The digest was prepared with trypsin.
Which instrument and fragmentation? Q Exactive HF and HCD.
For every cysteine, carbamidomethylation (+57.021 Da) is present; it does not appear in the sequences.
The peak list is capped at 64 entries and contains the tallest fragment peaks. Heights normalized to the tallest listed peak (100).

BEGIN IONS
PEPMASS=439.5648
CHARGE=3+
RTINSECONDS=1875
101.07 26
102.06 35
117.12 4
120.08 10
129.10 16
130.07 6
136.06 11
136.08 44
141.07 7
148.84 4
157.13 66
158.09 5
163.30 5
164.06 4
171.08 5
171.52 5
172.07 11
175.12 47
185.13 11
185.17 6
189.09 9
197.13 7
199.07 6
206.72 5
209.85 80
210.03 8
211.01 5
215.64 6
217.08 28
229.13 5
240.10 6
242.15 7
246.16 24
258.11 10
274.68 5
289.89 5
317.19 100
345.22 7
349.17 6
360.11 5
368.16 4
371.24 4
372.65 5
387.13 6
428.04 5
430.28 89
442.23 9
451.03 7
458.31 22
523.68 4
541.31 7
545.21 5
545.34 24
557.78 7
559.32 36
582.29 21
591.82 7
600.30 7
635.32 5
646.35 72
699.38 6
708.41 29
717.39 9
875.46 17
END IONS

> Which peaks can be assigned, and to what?
317.19: y3; 430.28: y4; 646.35: y6; 157.13: a2; 175.12: y1; 559.32: y5; 102.06: immonium E; 217.08: internal ES; 101.07: immonium Q; 246.16: y2; 582.29: b6-H2O; 875.46: y9; 185.13: b2; 258.11: internal QE; 189.09: internal ES-CO; 717.39: y7; 442.23: b4; 557.78: y11-H2O²⁺; 242.15: internal LQ; 541.31: y5-H2O; 600.30: b6; 215.64: y4²⁺; 699.38: y7-H2O; 199.07: internal ES-H2O; 240.10: internal QE-H2O; 229.13: y2-NH3; 158.09: y1-NH3

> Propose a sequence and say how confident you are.
ALQESAASELAAR
Estimated confidence: high
Alternatives: none